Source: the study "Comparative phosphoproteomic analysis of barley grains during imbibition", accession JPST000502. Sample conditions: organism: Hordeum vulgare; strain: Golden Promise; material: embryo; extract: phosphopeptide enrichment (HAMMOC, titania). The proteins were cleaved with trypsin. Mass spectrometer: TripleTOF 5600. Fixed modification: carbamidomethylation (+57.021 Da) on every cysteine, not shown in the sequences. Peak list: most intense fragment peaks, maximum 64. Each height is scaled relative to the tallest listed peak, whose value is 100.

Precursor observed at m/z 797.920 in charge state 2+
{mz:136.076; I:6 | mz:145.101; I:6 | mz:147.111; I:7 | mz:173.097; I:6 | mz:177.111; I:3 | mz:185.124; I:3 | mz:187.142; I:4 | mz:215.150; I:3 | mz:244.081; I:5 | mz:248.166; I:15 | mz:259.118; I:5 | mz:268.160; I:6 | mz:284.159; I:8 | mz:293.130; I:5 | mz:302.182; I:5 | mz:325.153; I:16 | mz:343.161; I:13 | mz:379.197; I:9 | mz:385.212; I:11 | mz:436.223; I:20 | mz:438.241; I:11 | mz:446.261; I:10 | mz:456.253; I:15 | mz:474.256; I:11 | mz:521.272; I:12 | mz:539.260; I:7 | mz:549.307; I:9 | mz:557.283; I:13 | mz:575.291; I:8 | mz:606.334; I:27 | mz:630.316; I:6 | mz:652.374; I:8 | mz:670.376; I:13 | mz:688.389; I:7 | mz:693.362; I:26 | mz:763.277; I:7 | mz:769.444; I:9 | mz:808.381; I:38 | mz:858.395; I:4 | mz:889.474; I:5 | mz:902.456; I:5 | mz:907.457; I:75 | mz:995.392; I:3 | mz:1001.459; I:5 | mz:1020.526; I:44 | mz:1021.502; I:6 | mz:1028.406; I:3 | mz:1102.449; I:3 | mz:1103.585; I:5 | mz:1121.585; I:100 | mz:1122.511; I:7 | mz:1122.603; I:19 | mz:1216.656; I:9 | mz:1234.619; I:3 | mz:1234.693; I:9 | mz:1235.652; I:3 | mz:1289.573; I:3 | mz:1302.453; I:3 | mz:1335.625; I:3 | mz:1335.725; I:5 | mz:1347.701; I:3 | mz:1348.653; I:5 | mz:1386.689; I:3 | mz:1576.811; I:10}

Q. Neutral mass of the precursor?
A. Mass (neutral) 1593.825 Da, computed as (m/z − 1.00728) × 2.

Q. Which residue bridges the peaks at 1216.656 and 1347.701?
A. A residue mass of 131.040, that of methionine (M), matches the observed gap of 131.045.

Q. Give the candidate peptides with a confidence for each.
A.
- ATSTLTIVDSGIGMTK | 99%

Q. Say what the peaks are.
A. y1 at 147.111, b4-H2O at 343.161, y3 at 379.197, y4 at 436.223, a5 at 446.261, b5-H2O at 456.253, b5 at 474.256, y5 at 549.307, b6-H2O at 557.283, y6 at 606.334, b7-H2O at 670.376, b7 at 688.389, y7 at 693.362, b8-H2O at 769.444, y8 at 808.381, y9 at 907.457, y10 at 1020.526, y11-H2O at 1103.585, y11 at 1121.585, b13 at 1216.656, y12 at 1234.693, y13 at 1335.725, b14 at 1347.701